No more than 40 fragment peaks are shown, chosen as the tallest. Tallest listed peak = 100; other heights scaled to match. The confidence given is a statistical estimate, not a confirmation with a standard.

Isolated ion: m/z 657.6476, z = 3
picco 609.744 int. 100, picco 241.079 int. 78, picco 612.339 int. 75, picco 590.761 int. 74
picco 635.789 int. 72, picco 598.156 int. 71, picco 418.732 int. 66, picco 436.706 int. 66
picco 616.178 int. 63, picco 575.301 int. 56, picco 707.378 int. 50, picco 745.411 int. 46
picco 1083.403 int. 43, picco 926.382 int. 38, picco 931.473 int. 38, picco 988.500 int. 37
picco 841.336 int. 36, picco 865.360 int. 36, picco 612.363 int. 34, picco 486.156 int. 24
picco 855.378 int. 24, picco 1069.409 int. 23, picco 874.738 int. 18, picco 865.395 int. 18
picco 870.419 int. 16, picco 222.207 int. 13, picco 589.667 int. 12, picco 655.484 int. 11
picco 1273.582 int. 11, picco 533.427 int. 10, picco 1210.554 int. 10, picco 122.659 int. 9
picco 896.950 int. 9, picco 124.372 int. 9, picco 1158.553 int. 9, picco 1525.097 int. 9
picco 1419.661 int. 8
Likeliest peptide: VRIDQY[Phospho]QGADAVGLEEK
Match confidence: 90%
Other possibilities: -
Modified residues: phosphorylation on Y6
Precursor mass error: +3.2 ppm
Bonds covered: 6 of 16
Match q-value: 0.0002
Protein: Thioredoxin-like protein 1 (TXNL1, O43396)
Position in protein: 86-102
Taxon: Homo sapiens
Observed mass: 1969.921 Da
Stretches of unproven order: V1-Q5, A9-D10, A11-V12, G13-K17
Assignments: 612.339 -> b5; 575.301 -> y5; 745.411 -> y7; 931.473 -> y9; 988.500 -> y10; 855.378 -> b6

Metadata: This one is from Homo sapiens. Conditions of this sample: strain: HEK293T; material: cell lysate; extract: TiO2 phosphopeptide enrichment. Digestion protease: trypsin.